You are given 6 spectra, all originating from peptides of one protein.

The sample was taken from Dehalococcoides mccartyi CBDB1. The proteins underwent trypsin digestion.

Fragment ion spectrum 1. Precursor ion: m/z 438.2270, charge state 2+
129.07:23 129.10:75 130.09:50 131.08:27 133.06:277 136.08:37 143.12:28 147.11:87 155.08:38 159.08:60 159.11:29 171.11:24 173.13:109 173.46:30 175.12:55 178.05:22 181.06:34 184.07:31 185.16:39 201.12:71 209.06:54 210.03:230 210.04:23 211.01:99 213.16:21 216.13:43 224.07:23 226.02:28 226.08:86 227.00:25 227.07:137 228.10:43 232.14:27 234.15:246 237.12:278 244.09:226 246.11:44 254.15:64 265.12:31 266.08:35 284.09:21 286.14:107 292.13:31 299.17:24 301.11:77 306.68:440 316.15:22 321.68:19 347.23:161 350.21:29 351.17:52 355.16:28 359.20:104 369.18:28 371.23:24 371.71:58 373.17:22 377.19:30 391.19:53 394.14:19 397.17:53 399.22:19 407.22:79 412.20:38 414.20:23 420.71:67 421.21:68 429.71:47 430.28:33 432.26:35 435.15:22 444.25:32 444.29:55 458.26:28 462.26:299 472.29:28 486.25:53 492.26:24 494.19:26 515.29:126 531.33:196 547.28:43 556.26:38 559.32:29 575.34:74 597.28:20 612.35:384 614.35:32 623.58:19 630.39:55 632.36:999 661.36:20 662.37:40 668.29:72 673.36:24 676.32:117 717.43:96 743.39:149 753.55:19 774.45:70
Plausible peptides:
  DQGIDLSK: 0.99
Identified fragments: 129.10 y1-H2O+; 130.09 y1-NH3+; 147.11 y1+; 216.13 y2-H2O+; 226.08 b2-H2O+; 227.07 b2-NH3+; 234.15 y2+; 244.09 b2+; 284.09 b3-NH3+; 286.14 internal GID; 299.17 internal QGI; 301.11 b3+; 316.15 internal DLS; 347.23 y3+; 371.71 y7-H2O++; 397.17 b4-NH3+; 399.22 internal GIDL; 414.20 b4+; 429.71 p-NH3++; 444.25 y4-H2O+; 462.26 y4+; 575.34 y5+; 614.35 y6-H2O+; 632.36 y6+; 743.39 y7-NH3+
Further peaks fit a co-eluting peptide: TGSVSGLVR, 2+, precursor 438.25. Ions: 159.08 b2+; 175.12 y1+; 246.11 b3+; 444.29 y4+; 531.33 y5+; 630.39 y6+; 717.43 y7+; 774.45 y8+

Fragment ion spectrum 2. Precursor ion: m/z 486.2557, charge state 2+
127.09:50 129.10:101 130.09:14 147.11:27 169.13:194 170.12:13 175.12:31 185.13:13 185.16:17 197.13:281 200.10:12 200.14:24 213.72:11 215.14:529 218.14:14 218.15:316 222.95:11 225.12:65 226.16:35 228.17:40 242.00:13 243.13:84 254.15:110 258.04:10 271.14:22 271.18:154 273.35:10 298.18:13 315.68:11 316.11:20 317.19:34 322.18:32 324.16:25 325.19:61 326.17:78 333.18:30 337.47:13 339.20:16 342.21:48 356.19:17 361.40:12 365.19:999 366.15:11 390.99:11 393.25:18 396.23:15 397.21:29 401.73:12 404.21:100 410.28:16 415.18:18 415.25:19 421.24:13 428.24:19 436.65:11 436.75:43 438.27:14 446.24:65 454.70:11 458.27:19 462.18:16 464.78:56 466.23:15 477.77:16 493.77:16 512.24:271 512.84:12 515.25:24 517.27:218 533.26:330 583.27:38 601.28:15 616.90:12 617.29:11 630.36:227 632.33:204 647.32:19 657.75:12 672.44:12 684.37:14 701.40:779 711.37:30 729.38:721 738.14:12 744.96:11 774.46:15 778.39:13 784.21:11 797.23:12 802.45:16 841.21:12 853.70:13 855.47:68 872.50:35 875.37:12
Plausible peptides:
  ELPVEADAK: 0.99
Identified fragments: 129.10 y1-H2O+; 130.09 y1-NH3+; 147.11 y1+; 169.13 internal PV-CO; 197.13 internal PV; 200.14 y2-H2O+; 215.14 a2+; 218.15 y2+; 225.12 b2-H2O+; 243.13 b2+; 316.11 internal EAD; 322.18 b3-H2O+; 326.17 internal PVE; 333.18 y3+; 356.19 y7-H2O++; 365.19 y7++; 397.21 internal PVEA; 404.21 y4+; 415.18 internal VEAD; 421.24 b4-H2O+; 512.24 internal PVEAD; 515.25 y5-H2O+; 533.26 y5+; 583.27 internal PVEADA; 632.33 y6+; 711.37 y7-H2O+; 729.38 y7+

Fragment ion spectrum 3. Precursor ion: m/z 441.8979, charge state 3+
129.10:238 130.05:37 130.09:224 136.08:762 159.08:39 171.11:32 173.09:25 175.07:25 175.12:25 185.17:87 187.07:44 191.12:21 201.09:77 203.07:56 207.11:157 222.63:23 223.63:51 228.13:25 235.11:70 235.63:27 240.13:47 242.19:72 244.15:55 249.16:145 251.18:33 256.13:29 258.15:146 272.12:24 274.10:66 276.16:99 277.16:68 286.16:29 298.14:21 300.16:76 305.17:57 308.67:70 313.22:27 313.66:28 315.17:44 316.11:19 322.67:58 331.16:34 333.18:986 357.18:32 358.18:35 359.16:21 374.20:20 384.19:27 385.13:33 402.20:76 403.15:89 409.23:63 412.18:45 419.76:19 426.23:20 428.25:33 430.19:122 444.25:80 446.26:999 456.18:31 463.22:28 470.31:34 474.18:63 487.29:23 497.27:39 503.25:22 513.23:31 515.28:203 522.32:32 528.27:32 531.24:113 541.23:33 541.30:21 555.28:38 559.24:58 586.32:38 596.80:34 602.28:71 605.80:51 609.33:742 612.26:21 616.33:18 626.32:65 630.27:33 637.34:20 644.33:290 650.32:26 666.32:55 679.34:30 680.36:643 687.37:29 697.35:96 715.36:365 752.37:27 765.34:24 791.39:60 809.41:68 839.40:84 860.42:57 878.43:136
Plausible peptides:
  LKSDAEAYLGEK: 0.99
Identified fragments: 129.10 y1-H2O+; 130.09 y1-NH3+; 136.08 imm. Y; 159.08 internal DA-CO; 171.11 internal LG; 173.09 internal AE-CO; 175.07 internal SD-CO; 187.07 internal DA; 201.09 internal AE; 203.07 internal SD; 207.11 internal AY-CO; 222.63 b4++; 223.63 y4++; 235.11 internal AY; 242.19 b2+; 249.16 internal YL-CO; 258.15 b5++; 272.12 internal AEA; 274.10 internal SDA; 276.16 y2+; 277.16 internal YL; 300.16 internal LGE; 305.17 y5++; 313.66 b6-H2O++; 315.17 y3-H2O+; 316.11 internal DAE; 322.67 b6++; 331.16 internal KSD; 333.18 y3+; 358.18 b7++; 402.20 internal KSDA; 403.15 internal SDAE; 426.23 b4-H2O+; 428.25 y4-H2O+; 444.25 b4+; 446.26 y4+; 463.22 internal YLGE; 487.29 a5+; 497.27 b5-H2O+; 515.28 b5+; 596.80 y11-H2O++; 605.80 y11++; 609.33 y5+; 616.33 a6+; 626.32 b6-H2O+; 644.33 b6+; 680.36 y6+; 687.37 a7+; 697.35 b7-H2O+; 715.36 b7+; 791.39 y7-H2O+; 809.41 y7+; 860.42 b8-H2O+; 878.43 b8+

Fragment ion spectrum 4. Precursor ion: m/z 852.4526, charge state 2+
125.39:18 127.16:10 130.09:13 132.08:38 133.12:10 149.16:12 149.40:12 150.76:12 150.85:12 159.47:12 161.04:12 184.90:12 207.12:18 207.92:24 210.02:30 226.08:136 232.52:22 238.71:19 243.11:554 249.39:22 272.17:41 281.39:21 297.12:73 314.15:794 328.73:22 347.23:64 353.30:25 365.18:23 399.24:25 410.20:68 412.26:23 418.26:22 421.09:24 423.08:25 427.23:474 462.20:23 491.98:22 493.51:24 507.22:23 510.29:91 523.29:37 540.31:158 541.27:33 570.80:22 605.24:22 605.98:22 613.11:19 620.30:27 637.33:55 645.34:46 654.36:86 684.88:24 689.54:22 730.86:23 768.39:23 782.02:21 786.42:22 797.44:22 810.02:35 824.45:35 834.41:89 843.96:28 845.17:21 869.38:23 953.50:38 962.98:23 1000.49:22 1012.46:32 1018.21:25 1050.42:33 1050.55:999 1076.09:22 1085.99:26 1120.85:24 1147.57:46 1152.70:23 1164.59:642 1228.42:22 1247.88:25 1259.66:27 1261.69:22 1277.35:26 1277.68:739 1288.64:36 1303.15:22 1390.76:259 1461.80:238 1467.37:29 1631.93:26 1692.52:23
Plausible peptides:
  NQAILNPENTVYSIK: 0.99
Identified fragments: 130.09 y1-NH3+; 226.08 b2-NH3+; 243.11 b2+; 297.12 b3-NH3+; 314.15 b3+; 347.23 y3+; 399.24 a4+; 410.20 b4-NH3+; 412.26 internal AILN; 427.23 b4+; 510.29 y4+; 523.29 b5-NH3+; 540.31 b5+; 637.33 b6-NH3+; 654.36 b6+; 786.42 y14-H2O++; 824.45 y7+; 953.50 y8+; 1050.55 y9+; 1147.57 y10-NH3+; 1164.59 y10+; 1259.66 y11-H2O+; 1277.68 y11+; 1390.76 y12+; 1461.80 y13+

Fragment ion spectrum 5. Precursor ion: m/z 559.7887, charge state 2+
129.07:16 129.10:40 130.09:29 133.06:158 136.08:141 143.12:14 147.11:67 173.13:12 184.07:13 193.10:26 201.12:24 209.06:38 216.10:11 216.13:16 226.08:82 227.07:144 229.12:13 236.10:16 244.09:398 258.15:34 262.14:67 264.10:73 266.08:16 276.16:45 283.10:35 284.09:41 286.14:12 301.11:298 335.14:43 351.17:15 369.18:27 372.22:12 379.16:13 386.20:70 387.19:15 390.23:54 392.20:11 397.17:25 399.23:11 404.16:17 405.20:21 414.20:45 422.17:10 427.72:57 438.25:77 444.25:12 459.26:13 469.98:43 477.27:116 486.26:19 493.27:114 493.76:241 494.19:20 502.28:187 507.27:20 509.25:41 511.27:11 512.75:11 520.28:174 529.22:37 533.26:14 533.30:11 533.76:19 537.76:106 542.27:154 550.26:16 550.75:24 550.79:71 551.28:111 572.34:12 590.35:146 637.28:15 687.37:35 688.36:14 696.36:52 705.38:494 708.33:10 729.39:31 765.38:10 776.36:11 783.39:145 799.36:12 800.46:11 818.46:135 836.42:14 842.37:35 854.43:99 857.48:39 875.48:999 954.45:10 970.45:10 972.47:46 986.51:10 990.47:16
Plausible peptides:
  DQGIDLSKDK: 0.99
Identified fragments: 129.10 y1-H2O+; 130.09 y1-NH3+; 147.11 y1+; 173.13 internal LS-CO; 201.12 internal LS; 216.10 a2+; 216.13 internal SK; 226.08 b2-H2O+; 227.07 b2-NH3+; 229.12 internal ID; 244.09 b2+; 262.14 y2+; 283.10 b3-H2O+; 284.09 b3-NH3+; 286.14 internal GID; 301.11 b3+; 372.22 y3-H2O+; 386.20 a4+; 390.23 y3+; 397.17 b4-NH3+; 399.23 internal GIDL; 414.20 b4+; 438.25 y8++; 444.25 internal DLSK; 459.26 y4-H2O+; 477.27 y4+; 493.27 y9-H2O++; 493.76 y9-NH3++; 502.28 y9++; 529.22 b5+; 550.79 p-H2O++; 572.34 y5-H2O+; 590.35 y5+; 687.37 y6-H2O+; 705.38 y6+; 800.46 y7-H2O+; 818.46 y7+; 857.48 y8-H2O+; 875.48 y8+; 954.45 b9-H2O+; 972.47 b9+; 986.51 y9-NH3+

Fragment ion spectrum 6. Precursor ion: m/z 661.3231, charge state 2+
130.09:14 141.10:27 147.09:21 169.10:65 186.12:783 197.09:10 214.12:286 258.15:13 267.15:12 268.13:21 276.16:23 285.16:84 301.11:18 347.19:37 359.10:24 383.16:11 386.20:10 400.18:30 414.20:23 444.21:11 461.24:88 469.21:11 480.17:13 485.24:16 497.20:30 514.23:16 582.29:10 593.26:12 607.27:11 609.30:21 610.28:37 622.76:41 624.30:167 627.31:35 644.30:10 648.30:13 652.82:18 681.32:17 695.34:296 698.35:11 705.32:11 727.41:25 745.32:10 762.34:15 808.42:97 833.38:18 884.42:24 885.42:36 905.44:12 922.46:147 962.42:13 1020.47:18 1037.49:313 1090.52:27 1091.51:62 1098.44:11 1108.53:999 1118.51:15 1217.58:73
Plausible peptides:
  NVADNLAYNAEK: 0.99
Identified fragments: 130.09 y1-NH3+; 186.12 a2+; 197.09 b2-NH3+; 214.12 b2+; 258.15 y2-H2O+; 267.15 b3-H2O+; 268.13 b3-NH3+; 276.16 y2+; 285.16 b3+; 301.11 internal ADN; 347.19 y3+; 383.16 b4-NH3+; 400.18 b4+; 414.20 internal ADNL; 444.21 y4-NH3+; 461.24 y4+; 497.20 b5-NH3+; 514.23 b5+; 607.27 y5-NH3+; 609.30 b6-H2O+; 610.28 b6-NH3+; 624.30 y5+; 627.31 b6+; 652.82 p-NH3++; 681.32 b7-NH3+; 695.34 y6+; 698.35 b7+; 808.42 y7+; 905.44 y8-NH3+; 922.46 y8+; 1020.47 y9-NH3+; 1037.49 y9+; 1090.52 y10-H2O+; 1091.51 y10-NH3+; 1108.53 y10+

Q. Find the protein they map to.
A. Chaperone protein DnaK (dnaK, Q3ZYV1).

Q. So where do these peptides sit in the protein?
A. NQAILNPENTVYSIK (56-70), ELPVEADAK (84-92), LKSDAEAYLGEK (128-139), DQGIDLSK (247-254), DQGIDLSKDK (247-256), NVADNLAYNAEK (537-548).

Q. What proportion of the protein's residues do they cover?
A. They cover 58 of 636 residues (9%).